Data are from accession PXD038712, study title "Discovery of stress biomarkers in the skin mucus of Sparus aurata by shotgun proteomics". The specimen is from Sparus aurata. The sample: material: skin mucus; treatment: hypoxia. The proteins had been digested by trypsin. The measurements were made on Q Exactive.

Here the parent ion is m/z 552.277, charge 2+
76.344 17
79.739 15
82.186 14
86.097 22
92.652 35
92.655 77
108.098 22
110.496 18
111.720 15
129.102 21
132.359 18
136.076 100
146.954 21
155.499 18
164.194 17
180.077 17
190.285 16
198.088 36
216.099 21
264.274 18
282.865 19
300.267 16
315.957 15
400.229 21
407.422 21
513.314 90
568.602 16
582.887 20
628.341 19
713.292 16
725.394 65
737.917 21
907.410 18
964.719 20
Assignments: 400.229 -> y3, 513.314 -> y4, 628.341 -> y5, 725.394 -> y6, 216.099 -> b2, 198.088 -> b2-H2O, 86.097 -> imm(L/I), 136.076 -> imm(Y)
Sequence: QSYPDLPQR (prob. 99%)
PTMs: none
Share of listed intensity explained: 41%
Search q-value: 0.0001
Order taken from the database: Q1-S2, P7-R9